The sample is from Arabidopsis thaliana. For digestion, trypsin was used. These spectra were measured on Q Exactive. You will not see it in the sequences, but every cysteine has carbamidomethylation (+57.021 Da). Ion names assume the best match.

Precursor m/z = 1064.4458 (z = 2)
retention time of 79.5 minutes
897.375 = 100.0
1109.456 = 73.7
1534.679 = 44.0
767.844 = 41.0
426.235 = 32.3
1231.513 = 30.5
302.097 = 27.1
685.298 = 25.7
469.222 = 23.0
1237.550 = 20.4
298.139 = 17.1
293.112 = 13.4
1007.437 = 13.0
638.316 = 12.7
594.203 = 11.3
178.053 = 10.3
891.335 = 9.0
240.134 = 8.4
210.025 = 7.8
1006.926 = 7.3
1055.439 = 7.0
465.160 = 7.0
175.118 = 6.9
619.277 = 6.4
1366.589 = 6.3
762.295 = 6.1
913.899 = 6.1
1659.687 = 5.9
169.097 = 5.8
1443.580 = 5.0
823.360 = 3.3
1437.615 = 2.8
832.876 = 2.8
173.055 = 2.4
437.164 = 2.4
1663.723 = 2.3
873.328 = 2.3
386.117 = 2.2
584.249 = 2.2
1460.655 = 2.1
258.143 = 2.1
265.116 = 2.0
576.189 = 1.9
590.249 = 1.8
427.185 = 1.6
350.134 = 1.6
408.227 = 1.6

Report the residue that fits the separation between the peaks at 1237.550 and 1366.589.
Here the gap is 129.039, a match for glutamate (E) with its residue mass of 129.043.

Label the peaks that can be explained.
y1 (175.118), y3 (469.222), y4 (584.249), y5 (685.298), y7 (897.375), y9 (1109.456), y10 (1237.550), y10++ (619.277), y11 (1366.589), y13 (1534.679), y13++ (767.844), y14 (1663.723), y15++ (913.899), y17++ (1006.926), b2 (173.055), b3 (302.097), b4 (465.160), b5 (594.203), b7 (762.295), b8 (891.335), b11 (1231.513), b13 (1443.580), y14-H2O++ (823.360), b5-H2O (576.189), b8-H2O (873.328), a4 (437.164), precursor-H2O++ (1055.439), int(PA) (169.097), int(EK-H2O) (240.134), int(EK) (258.143), int(EY-CO) (265.116), int(EY) (293.112), int(EPA) (298.139), int(GEY) (350.134), int(PAEK) (426.235), int(PAEKPD) (638.316)

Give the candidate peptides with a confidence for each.
DGEYEPAEKPDPDTDYMR [very high, 99%]

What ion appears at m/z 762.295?
m/z 762.295 is due to b7, that is, the first 7 residues (DGEYEPA), charge 1+.

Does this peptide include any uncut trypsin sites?
None were missed.

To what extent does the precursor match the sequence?
Using the theoretical m/z of 1064.4442, one obtains an error of +1.5 ppm.